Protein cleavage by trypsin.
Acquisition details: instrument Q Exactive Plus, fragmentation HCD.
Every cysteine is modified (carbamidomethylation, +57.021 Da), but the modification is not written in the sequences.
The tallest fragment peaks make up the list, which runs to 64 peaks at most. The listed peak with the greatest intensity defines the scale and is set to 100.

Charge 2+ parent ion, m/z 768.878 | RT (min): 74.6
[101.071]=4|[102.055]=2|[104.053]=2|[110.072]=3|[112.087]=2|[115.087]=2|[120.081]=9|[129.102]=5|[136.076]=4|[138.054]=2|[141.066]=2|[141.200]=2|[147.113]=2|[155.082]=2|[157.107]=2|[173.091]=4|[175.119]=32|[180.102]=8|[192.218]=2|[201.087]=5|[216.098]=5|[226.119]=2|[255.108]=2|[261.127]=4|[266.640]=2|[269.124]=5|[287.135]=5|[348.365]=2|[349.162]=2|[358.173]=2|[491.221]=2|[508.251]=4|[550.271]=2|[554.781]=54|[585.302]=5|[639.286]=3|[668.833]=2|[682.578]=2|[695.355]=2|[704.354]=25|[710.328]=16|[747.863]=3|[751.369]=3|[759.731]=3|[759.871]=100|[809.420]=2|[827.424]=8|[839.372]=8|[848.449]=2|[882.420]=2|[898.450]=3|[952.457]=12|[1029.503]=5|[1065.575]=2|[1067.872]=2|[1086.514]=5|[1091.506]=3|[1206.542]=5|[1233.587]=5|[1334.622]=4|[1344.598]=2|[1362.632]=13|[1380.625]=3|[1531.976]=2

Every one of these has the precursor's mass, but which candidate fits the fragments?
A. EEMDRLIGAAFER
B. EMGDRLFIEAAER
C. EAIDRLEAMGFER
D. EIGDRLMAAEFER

Selected: C, EAIDRLEAMGFER.

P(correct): 99%
Peak assignments: 102.055 (a1); 104.053 (M immonium); 112.087 (R-NH3 immonium); 120.081 (F immonium); 157.107 (y1-H2O); 173.091 (a2); 175.119 (y1); 201.087 (b2); 287.135 (y2-NH3); 491.221 (y4-NH3); 508.251 (y4); 554.781 (y9(2+)); 585.302 (b5); 639.286 (y5); 668.833 (y11(2+)); 695.355 (y12-H2O(2+)); 704.354 (y12(2+)); 710.328 (y6); 759.871 (p-H2O(2+)); 809.420 (b7-H2O); 827.424 (b7); 839.372 (y7); 952.457 (y8); 1029.503 (b9); 1086.514 (b10); 1233.587 (b11); 1362.632 (b12)